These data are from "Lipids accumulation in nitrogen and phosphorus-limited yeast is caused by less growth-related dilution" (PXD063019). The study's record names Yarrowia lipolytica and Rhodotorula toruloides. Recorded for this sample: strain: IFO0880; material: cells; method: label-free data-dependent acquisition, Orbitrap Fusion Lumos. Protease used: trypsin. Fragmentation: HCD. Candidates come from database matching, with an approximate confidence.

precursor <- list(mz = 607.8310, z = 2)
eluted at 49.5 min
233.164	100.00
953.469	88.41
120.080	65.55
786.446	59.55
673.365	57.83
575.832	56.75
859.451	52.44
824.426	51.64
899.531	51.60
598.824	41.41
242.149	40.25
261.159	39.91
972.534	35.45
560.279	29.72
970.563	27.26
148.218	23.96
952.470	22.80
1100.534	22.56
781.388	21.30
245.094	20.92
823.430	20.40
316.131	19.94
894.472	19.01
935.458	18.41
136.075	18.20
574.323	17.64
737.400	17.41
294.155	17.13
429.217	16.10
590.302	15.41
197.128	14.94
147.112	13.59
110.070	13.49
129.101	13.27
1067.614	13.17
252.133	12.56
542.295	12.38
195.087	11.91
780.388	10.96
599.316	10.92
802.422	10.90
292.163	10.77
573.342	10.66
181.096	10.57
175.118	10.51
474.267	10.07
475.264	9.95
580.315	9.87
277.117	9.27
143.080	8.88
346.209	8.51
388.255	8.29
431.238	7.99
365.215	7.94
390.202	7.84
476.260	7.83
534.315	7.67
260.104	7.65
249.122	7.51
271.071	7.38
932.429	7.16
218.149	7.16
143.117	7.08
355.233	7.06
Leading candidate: M(+15.99)PALLLEQQR, probability 0.99
Modifications: oxidation on M1 | Monoisotopic mass: 1213.6489 Da | Error: -1.2 ppm | Measured neutral mass: 1213.647 Da
Fragment annotation:
y1: 175.118
b2-CH4SO: 181.096
b2: 245.094
b3-CH4SO: 252.133
b3: 316.131
b4-CH4SO: 365.215
b4: 429.217
y3: 431.238
y9++: 534.315
b5: 542.295
y4: 560.279
prec-CH4SO++: 575.832
prec-H2O++: 598.824
prec-NH3++: 599.316
y5: 673.365
y6: 786.446
b8-H2O: 894.472
y7: 899.531
y8: 970.563
y9: 1067.614